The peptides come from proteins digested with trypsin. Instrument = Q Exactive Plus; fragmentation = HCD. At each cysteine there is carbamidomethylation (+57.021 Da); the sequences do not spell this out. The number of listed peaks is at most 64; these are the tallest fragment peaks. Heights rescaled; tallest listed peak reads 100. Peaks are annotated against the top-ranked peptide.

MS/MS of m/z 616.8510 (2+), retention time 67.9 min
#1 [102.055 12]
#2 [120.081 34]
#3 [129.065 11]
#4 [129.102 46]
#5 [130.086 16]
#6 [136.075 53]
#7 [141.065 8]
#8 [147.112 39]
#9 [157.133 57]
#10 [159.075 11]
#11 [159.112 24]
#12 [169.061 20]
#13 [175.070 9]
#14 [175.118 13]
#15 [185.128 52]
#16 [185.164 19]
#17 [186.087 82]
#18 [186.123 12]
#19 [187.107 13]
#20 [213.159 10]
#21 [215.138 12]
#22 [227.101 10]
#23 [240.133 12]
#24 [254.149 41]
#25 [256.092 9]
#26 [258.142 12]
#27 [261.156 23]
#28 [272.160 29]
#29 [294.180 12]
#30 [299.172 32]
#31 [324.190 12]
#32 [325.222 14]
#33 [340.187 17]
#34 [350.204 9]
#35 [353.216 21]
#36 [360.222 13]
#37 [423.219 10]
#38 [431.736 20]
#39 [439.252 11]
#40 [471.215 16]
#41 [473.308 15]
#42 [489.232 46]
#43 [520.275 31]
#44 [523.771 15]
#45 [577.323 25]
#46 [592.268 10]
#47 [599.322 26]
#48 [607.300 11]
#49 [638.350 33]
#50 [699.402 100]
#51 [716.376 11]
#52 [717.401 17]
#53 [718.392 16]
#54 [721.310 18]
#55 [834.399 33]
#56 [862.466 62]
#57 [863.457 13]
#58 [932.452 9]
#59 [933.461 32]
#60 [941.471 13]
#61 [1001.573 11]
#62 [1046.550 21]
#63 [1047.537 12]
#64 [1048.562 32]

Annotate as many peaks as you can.
147.112 → y1+
261.156 → y2+
360.222 → y3+
473.308 → y4+
699.402 → y6+
350.204 → y6++
862.466 → y7+
431.736 → y7++
1048.562 → y9+
185.128 → b2+
272.160 → b3+
129.102 → y1-H2O+
130.086 → y1-NH3+
423.219 → y7-NH3++
254.149 → b3-H2O+
353.216 → b4-H2O+
157.133 → a2+
240.133 → internal ASV-H2O
258.142 → internal ASV
340.187 → internal PEL
439.252 → internal PELV
489.232 → internal VYPE
102.055 → imm. E
136.075 → imm. Y

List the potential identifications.
LASVYPELVNK (firm)